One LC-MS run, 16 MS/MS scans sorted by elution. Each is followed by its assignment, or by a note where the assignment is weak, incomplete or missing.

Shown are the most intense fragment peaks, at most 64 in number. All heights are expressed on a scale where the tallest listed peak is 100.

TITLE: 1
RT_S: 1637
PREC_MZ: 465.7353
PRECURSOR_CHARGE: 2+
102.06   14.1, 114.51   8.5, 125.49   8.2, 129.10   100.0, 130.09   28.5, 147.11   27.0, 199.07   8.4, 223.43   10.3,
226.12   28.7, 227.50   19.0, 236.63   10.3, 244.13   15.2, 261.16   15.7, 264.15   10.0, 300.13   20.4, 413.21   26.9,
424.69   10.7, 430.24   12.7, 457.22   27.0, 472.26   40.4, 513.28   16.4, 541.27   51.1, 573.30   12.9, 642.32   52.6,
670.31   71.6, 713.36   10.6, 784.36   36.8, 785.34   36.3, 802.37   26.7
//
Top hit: KSNN[+0.9840]QPNK
Certainty: 25%
Alternatives: KSN[+0.9840]NQPNK (prob. 5%); anything else (prob. 70%)
The doubt is over which residue is modified.
Fragment ions, assuming the first:
m/z 129.10: y1-H2O+
m/z 130.09: y1-NH3+
m/z 147.11: y1+
m/z 244.13: y2-NH3+
m/z 261.16: y2+
m/z 457.22: parent-NH3++
m/z 642.32: a6+
m/z 670.31: b6+
m/z 784.36: b7+
m/z 785.34: y7-NH3+
m/z 802.37: y7+

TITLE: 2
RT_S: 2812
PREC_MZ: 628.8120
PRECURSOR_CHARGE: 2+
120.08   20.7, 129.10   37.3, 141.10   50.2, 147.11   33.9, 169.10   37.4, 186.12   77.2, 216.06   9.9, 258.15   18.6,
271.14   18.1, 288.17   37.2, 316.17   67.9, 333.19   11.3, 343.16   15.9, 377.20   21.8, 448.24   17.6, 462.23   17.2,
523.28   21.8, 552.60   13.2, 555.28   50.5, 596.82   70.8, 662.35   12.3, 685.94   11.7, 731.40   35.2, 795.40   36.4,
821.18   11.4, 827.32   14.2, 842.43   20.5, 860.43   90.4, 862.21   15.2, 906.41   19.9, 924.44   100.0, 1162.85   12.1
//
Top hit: FK[+57.0215]ESLM[+15.9949]ATEK
Certainty: 75%
Alternatives: anything else (prob. 25%)
Fragment ions:
m/z 120.08: imm(F)
m/z 129.10: y1-H2O+
m/z 147.11: y1+
m/z 258.15: y2-H2O+
m/z 316.17: b2-NH3+
m/z 333.19: b2+
m/z 377.20: y3+
m/z 448.24: y4+
m/z 462.23: b3+
m/z 523.28: y9-CH4SO++
m/z 555.28: y9++
m/z 596.82: parent-CH4SO++
m/z 662.35: b5+
m/z 731.40: y7-CH4SO+
m/z 795.40: y7+
m/z 906.41: y8-H2O+
m/z 924.44: y8+

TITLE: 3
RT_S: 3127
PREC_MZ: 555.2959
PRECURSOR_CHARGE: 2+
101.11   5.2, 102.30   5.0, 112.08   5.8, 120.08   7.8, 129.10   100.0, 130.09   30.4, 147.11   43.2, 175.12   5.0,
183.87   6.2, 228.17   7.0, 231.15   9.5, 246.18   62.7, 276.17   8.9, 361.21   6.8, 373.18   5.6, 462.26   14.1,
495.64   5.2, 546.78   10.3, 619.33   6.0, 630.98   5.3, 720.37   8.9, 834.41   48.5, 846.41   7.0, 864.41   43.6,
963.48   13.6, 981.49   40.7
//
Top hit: not identified

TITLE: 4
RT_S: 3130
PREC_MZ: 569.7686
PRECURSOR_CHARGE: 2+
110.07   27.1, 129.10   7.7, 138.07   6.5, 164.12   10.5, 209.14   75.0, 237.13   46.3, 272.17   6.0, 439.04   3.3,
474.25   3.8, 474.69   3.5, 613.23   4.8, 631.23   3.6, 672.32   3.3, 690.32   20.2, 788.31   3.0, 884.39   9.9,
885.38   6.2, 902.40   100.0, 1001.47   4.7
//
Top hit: HVPDSEW[+15.9949]PR
Certainty: 75%
Alternatives: anything else (prob. 25%)
Fragment ions:
m/z 110.07: imm(H)
m/z 209.14: a2+
m/z 237.13: b2+
m/z 272.17: y2+
m/z 474.25: y3+
m/z 631.23: int(PDSEW[+15.9949])
m/z 690.32: y5+
m/z 884.39: y7-H2O+
m/z 885.38: y7-NH3+
m/z 902.40: y7+
m/z 1001.47: y8+

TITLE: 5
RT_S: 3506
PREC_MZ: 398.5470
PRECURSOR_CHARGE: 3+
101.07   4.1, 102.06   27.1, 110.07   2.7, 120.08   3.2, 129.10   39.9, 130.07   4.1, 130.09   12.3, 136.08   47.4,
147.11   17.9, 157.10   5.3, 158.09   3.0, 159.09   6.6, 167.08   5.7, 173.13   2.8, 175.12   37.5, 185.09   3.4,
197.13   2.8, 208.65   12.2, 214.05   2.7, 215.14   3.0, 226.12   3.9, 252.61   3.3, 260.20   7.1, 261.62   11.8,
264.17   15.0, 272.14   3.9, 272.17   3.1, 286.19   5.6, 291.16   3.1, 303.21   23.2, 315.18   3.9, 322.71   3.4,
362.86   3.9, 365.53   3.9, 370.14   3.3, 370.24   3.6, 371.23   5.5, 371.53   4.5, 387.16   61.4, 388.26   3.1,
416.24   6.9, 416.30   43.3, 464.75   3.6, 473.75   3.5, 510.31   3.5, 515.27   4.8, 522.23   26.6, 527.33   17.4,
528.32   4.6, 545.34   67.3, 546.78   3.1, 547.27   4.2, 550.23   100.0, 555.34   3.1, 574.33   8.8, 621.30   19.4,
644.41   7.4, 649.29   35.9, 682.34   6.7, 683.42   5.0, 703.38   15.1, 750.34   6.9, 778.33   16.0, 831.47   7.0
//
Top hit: [+27.9949]-SRDYVELKR
Certainty: 85%
Alternatives: anything else (prob. 15%)
Precursor error: -0.7 ppm
Fragment ions:
m/z 102.06: imm(E)
m/z 136.08: imm(Y)
m/z 158.09: y1-NH3+
m/z 175.12: y1+
m/z 208.65: y3++
m/z 264.17: y4-H2O++
m/z 272.14: b2+
m/z 286.19: y2-NH3+
m/z 303.21: y2+
m/z 322.71: y5++
m/z 370.14: b3-NH3+
m/z 371.23: int(ELK)
m/z 387.16: b3+
m/z 416.30: y3+
m/z 522.23: a4+
m/z 527.33: y4-H2O+
m/z 545.34: y4+
m/z 550.23: b4+
m/z 621.30: a5+
m/z 644.41: y5+
m/z 649.29: b5+
m/z 750.34: a6+
m/z 778.33: b6+

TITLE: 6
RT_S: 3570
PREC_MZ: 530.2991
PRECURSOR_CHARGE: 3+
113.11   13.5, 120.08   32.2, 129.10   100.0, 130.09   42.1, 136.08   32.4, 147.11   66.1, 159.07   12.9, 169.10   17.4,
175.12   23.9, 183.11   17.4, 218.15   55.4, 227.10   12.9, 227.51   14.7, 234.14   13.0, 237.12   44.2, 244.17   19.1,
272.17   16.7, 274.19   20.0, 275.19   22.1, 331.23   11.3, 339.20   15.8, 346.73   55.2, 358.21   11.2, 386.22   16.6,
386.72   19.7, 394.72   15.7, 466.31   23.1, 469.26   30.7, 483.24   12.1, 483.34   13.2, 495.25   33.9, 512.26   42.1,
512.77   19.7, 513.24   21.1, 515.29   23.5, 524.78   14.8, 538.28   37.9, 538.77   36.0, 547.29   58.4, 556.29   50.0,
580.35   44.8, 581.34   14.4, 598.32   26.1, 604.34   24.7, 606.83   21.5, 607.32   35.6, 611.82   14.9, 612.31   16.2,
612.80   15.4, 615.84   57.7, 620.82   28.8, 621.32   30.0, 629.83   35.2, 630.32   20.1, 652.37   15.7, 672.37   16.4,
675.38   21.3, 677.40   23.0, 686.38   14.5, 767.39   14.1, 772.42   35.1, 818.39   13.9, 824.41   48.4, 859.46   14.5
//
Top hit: RPVLNK[+57.0215]GDSSFIAK
Certainty: 75%
Alternatives: anything else (prob. 25%)
Fragment ions:
m/z 120.08: imm(F)
m/z 129.10: y1-H2O+
m/z 130.09: y1-NH3+
m/z 147.11: y1+
m/z 218.15: y2+
m/z 331.23: y3+
m/z 466.31: b4+
m/z 469.26: b8++
m/z 512.77: b9++
m/z 547.29: b10-H2O++
m/z 556.29: b10++
m/z 580.35: b5+
m/z 620.82: b11-H2O++
m/z 621.32: b11-NH3++
m/z 629.83: b11++
m/z 652.37: y6+
m/z 686.38: b12++
m/z 767.39: y7+
m/z 824.41: y8+

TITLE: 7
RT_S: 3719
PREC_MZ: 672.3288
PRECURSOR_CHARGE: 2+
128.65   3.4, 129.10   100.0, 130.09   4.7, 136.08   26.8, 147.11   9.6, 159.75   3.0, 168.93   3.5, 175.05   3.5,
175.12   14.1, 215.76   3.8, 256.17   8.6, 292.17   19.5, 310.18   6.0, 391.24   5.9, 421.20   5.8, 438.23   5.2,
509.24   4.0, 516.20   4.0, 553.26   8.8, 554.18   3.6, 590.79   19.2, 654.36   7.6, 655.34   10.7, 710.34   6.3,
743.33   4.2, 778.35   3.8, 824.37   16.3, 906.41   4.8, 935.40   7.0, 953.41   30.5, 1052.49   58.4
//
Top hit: unknown

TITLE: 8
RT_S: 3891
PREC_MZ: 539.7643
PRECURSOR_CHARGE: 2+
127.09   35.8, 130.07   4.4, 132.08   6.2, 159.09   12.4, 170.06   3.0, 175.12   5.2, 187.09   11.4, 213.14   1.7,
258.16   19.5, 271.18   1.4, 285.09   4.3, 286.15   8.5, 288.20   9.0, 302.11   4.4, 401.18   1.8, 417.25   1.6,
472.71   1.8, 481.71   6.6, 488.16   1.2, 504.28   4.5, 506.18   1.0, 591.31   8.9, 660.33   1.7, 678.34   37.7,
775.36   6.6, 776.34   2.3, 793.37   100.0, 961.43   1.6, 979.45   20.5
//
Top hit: VWDSIEW[+15.9949]K
Certainty: 70%
Alternatives: anything else (prob. 30%)
Fragment ions:
m/z 159.09: imm(W)
m/z 258.16: a2+
m/z 286.15: b2+
m/z 302.11: int(WD)
m/z 401.18: b3+
m/z 481.71: y7-NH3++
m/z 591.31: y4+
m/z 660.33: y5-H2O+
m/z 678.34: y5+
m/z 775.36: y6-H2O+
m/z 776.34: y6-NH3+
m/z 793.37: y6+
m/z 961.43: y7-H2O+
m/z 979.45: y7+

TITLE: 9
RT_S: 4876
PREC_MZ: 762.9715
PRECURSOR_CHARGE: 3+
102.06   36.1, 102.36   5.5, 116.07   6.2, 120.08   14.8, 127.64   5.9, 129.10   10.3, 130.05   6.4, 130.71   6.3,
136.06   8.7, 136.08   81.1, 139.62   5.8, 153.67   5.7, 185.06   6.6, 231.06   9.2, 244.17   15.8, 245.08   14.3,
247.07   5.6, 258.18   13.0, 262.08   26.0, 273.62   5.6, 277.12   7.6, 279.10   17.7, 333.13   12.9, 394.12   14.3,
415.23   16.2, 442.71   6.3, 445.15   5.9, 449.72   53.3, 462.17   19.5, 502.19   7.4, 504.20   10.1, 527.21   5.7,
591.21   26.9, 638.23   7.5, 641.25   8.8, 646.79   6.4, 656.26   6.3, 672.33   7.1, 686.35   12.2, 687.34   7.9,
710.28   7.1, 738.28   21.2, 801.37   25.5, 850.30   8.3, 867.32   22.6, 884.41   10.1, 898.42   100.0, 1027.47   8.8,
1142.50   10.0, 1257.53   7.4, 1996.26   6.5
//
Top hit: NM[+15.9949]AEEFEYDDEPDE[+14.0157]QGNPK
Certainty: 75%
Alternatives: NM[+15.9949]AEEFEYDDEPD[+14.0157]EQGNPK (prob. 15%)
The doubt is over which residue is modified.
Fragment ions, assuming the first:
m/z 102.06: imm(E)
m/z 120.08: imm(F)
m/z 129.10: y1-H2O+
m/z 136.08: imm(Y)
m/z 231.06: int(DD)
m/z 244.17: y2+
m/z 245.08: int(DE)
m/z 262.08: b2+
m/z 277.12: int(EF)
m/z 279.10: int(YD)
m/z 333.13: b3+
m/z 394.12: int(YDD)
m/z 415.23: y4+
m/z 445.15: b4-NH3+
m/z 449.72: y8++
m/z 462.17: b4+
m/z 527.21: b5-CH4SO+
m/z 591.21: b5+
m/z 686.35: y6+
m/z 710.28: a6+
m/z 738.28: b6+
m/z 801.37: y7+
m/z 850.30: b7-NH3+
m/z 867.32: b7+
m/z 898.42: y8+
m/z 1027.47: y9+
m/z 1142.50: y10+
m/z 1257.53: y11+

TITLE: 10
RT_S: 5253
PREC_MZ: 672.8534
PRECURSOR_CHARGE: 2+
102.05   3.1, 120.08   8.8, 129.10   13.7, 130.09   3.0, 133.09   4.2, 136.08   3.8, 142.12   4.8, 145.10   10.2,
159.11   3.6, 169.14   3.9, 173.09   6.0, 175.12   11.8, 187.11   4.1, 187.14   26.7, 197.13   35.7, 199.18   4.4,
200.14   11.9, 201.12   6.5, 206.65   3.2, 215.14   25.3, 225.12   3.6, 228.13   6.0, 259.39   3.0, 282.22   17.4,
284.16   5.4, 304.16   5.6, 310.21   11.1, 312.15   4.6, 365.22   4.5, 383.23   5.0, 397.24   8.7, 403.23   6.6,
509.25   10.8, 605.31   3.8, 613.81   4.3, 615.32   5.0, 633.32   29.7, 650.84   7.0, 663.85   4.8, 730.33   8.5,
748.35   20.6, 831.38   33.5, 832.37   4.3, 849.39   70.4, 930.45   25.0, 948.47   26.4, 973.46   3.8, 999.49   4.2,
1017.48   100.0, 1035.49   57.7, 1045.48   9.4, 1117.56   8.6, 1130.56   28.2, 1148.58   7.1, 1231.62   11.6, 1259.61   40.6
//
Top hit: LTIS[-18.0106]VTDTEVER
Certainty: 85%
Alternatives: anything else (prob. 15%)
Precursor error: -0.8 ppm
Fragment ions:
m/z 175.12: y1+
m/z 187.14: a2+
m/z 197.13: b2-H2O+
m/z 201.12: int(VT)
m/z 215.14: b2+
m/z 284.16: int(TIS[-18.0106])
m/z 304.16: y2+
m/z 310.21: b3-H2O+
m/z 383.23: int(TIS[-18.0106]V)
m/z 397.24: b4+
m/z 403.23: y3+
m/z 509.25: y9++
m/z 615.32: y5-H2O+
m/z 633.32: y5+
m/z 663.85: parent-H2O++
m/z 730.33: y6-H2O+
m/z 748.35: y6+
m/z 831.38: y7-H2O+
m/z 832.37: y7-NH3+
m/z 849.39: y7+
m/z 930.45: y8-H2O+
m/z 948.47: y8+
m/z 999.49: y9-H2O+
m/z 1017.48: y9+
m/z 1130.56: y10+
m/z 1231.62: y11+

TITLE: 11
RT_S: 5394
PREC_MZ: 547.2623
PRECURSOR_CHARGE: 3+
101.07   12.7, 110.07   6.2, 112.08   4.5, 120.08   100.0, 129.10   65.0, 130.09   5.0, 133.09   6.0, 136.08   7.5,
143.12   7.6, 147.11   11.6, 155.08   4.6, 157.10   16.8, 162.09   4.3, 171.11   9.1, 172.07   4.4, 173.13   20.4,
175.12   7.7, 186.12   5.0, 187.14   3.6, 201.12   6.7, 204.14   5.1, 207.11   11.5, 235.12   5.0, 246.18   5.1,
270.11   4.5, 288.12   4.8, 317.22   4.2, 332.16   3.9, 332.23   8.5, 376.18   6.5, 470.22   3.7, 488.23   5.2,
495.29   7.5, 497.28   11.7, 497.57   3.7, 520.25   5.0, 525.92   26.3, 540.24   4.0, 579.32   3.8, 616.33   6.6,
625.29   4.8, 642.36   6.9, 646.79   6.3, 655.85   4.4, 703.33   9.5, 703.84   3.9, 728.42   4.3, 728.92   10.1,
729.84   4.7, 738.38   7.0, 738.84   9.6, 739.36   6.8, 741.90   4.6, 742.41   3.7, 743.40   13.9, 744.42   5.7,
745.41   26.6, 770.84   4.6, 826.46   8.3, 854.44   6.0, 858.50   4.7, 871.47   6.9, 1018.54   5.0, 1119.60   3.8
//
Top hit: FSGNDTFQTFYK[+57.0215]K
Certainty: 75%
Alternatives: anything else (prob. 25%)
Fragment ions:
m/z 101.07: imm(Q)
m/z 120.08: imm(F)
m/z 129.10: y1-H2O+
m/z 130.09: y1-NH3+
m/z 136.08: imm(Y)
m/z 147.11: y1+
m/z 207.11: a2+
m/z 332.23: y2+
m/z 495.29: y3+
m/z 540.24: int(QTFY)
m/z 642.36: y4+
m/z 703.33: y11++
m/z 738.84: b12-NH3++
m/z 743.40: y5+
m/z 854.44: y6-NH3+
m/z 871.47: y6+
m/z 1018.54: y7+
m/z 1119.60: y8+

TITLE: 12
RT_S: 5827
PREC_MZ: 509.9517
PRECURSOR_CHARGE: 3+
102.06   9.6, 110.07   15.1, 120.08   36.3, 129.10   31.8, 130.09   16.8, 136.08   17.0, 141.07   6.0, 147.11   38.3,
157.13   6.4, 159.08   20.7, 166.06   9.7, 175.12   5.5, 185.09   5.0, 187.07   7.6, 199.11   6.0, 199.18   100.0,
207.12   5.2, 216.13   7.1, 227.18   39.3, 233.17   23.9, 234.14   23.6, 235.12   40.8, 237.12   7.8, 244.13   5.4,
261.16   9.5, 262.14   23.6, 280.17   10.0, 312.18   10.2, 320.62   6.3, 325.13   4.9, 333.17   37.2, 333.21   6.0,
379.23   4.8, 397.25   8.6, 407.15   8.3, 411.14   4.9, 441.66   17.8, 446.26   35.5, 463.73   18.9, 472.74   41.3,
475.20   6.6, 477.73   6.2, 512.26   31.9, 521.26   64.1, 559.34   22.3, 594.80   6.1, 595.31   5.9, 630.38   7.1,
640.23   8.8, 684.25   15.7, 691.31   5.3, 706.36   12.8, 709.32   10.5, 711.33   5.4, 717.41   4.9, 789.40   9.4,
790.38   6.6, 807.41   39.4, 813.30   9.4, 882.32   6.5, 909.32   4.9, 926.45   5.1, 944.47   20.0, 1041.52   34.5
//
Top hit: IILFPHTTEE[+14.0157]VSK
Certainty: 45%
Alternatives: IILFPHTTE[+14.0157]EVSK (prob. 45%)
The doubt is over which residue is modified.
Fragment ions, assuming the first:
m/z 102.06: imm(E)
m/z 110.07: imm(H)
m/z 120.08: imm(F)
m/z 129.10: y1-H2O+
m/z 130.09: y1-NH3+
m/z 147.11: y1+
m/z 199.18: a2+
m/z 207.12: int(PH-CO)
m/z 216.13: y2-H2O+
m/z 227.18: b2+
m/z 233.17: int(LF-CO)
m/z 234.14: y2+
m/z 235.12: int(PH)
m/z 261.16: int(LF)
m/z 333.21: y3+
m/z 463.73: y8-H2O++
m/z 472.74: y8++
m/z 475.20: int(TTEE[+14.0157])
m/z 512.26: y9-H2O++
m/z 521.26: y9++
m/z 594.80: y10++
m/z 706.36: y6+
m/z 709.32: int(PHTTEE[+14.0157])
m/z 789.40: y7-H2O+
m/z 790.38: y7-NH3+
m/z 807.41: y7+
m/z 926.45: y8-H2O+
m/z 944.47: y8+
m/z 1041.52: y9+

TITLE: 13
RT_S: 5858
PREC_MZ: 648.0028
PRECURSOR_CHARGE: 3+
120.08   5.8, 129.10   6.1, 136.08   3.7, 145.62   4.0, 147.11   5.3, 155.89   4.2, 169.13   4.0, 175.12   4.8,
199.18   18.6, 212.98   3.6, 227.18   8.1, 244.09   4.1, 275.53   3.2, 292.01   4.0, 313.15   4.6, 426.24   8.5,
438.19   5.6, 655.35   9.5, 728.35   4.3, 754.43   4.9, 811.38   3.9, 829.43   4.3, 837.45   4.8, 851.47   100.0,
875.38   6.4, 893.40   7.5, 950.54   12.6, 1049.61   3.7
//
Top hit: unknown

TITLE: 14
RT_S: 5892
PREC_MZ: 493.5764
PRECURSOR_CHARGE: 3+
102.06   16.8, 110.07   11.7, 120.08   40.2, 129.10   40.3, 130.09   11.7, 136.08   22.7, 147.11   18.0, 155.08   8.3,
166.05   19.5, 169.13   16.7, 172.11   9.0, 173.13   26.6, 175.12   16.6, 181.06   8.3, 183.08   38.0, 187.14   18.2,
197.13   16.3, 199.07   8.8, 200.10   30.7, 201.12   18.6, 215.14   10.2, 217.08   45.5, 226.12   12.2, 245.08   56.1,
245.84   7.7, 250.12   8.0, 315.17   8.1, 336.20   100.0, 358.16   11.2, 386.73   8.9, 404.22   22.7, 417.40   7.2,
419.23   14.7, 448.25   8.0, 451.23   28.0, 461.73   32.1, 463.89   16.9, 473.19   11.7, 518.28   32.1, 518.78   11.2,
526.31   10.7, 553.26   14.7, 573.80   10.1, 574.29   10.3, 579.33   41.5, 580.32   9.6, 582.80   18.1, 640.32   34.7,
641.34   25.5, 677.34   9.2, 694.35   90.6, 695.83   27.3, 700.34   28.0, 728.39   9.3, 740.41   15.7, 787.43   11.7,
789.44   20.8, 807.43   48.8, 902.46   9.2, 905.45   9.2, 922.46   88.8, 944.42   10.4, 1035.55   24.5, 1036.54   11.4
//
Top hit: AQDELDIDKDFR[+14.0157]
Certainty: 60%
Alternatives: AQDELDIDKD[+14.0157]FR (prob. 20%); anything else (prob. 20%)
The doubt is over which residue is modified.
Fragment ions, assuming the first:
m/z 102.06: imm(E)
m/z 120.08: imm(F)
m/z 172.11: a2+
m/z 183.08: b2-NH3+
m/z 200.10: b2+
m/z 217.08: int(DE-CO)
m/z 226.12: y3++
m/z 245.08: int(DE)
m/z 336.20: y2+
m/z 358.16: int(DEL)
m/z 404.22: y6++
m/z 451.23: y3+
m/z 461.73: y7++
m/z 473.19: int(DELD)
m/z 518.28: y8++
m/z 573.80: y9-H2O++
m/z 574.29: y9-NH3++
m/z 579.33: y4+
m/z 582.80: y9++
m/z 640.32: y10++
m/z 694.35: y5+
m/z 695.83: y11-NH3++
m/z 807.43: y6+
m/z 905.45: y7-NH3+
m/z 922.46: y7+
m/z 1035.55: y8+

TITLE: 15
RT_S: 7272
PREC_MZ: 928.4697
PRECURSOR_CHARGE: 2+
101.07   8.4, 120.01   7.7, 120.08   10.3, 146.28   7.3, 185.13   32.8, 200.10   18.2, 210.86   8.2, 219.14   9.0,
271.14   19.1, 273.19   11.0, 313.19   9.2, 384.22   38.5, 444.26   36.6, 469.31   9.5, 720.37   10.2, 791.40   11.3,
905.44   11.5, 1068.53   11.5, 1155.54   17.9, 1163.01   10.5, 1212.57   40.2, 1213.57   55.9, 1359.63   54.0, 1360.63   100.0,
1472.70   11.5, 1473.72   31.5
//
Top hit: LAAQIFGSYNAFEPASR[+14.0157]
Certainty: 80%
Alternatives: anything else (prob. 20%)
Fragment ions:
m/z 101.07: imm(Q)
m/z 120.08: imm(F)
m/z 185.13: b2+
m/z 200.10: int(AQ)
m/z 271.14: int(AAQ)
m/z 313.19: int(AQI)
m/z 384.22: b4+
m/z 444.26: y4+
m/z 720.37: y6+
m/z 791.40: y7+
m/z 905.44: y8+
m/z 1068.53: y9+
m/z 1155.54: y10+
m/z 1212.57: y11+
m/z 1213.57: y11+ 13C
m/z 1359.63: y12+
m/z 1472.70: y13+

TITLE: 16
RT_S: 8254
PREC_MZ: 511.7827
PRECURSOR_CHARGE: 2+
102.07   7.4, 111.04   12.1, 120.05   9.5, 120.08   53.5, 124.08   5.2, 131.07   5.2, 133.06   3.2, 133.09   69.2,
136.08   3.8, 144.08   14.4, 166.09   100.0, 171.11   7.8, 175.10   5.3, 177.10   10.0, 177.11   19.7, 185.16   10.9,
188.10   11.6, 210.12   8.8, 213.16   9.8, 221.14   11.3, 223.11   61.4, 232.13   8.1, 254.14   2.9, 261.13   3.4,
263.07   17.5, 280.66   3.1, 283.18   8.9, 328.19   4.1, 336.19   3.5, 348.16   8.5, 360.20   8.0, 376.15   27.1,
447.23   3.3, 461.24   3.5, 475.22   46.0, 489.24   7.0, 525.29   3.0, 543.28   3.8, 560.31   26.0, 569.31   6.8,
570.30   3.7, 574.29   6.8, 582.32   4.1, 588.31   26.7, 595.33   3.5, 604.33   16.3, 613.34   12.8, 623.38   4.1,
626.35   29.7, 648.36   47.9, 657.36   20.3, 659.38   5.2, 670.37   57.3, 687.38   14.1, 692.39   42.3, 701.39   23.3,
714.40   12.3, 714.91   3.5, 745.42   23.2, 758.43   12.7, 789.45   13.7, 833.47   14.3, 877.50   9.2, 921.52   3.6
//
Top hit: VIM[+15.9949]DIVLGF
Certainty: 99%
Precursor error: -0.9 ppm
Fragment ions:
m/z 120.08: imm(F)
m/z 166.09: y1+
m/z 185.16: a2+
m/z 213.16: b2+
m/z 223.11: y2+
m/z 328.19: int(DIV)
m/z 336.19: y3+
m/z 360.20: b3+
m/z 376.15: int(IM[+15.9949]D)
m/z 447.23: a4+
m/z 475.22: b4+
m/z 489.24: int(IM[+15.9949]DI)
m/z 560.31: a5+
m/z 588.31: b5+
m/z 623.38: b6-CH4SO+
m/z 659.38: a6+
m/z 687.38: b6+

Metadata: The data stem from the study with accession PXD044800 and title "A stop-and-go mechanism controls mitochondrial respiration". The sample was sourced from Saccharomyces cerevisiae. Sample conditions: material: mitochondria. For digestion, trypsin was used. What were the spectra measured on? Orbitrap Exploris 480.